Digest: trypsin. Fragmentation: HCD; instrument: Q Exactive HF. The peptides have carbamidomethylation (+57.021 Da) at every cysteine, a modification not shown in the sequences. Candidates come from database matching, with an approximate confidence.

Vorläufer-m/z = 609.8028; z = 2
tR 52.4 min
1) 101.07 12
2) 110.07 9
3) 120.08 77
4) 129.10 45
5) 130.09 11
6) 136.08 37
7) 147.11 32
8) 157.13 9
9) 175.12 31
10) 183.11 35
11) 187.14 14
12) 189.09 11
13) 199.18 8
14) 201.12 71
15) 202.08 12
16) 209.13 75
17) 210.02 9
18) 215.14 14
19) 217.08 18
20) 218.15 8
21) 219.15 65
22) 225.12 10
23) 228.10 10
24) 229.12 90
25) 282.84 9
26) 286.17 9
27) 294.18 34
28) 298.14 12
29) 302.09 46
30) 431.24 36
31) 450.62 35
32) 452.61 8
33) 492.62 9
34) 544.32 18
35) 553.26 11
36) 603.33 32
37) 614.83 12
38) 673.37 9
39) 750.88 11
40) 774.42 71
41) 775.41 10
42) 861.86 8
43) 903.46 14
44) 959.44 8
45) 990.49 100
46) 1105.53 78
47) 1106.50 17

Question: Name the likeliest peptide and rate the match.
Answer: IDSETELHFK - 0.99

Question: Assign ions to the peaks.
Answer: 110.07 = immonium H, 120.08 = immonium F, 129.10 = y1-H2O, 130.09 = y1-NH3, 147.11 = y1, 189.09 = internal-SE-CO, 201.12 = a2, 217.08 = internal-SE, 229.12 = b2, 294.18 = y2, 298.14 = b3-H2O, 431.24 = y3, 544.32 = y4, 553.26 = y9^2, 673.37 = y5, 774.42 = y6, 903.46 = y7, 990.49 = y8, 1105.53 = y9

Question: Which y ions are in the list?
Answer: y1, y2, y3, y4, y5, y6, y7, y8 and y9.

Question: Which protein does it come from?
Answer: TlyA family rRNA (Cytidine-2'-O)-methyltransferase (BSQ49_06810, A0A3Q8C9L6, Liquorilactobacillus hordei), residues 46 to 55.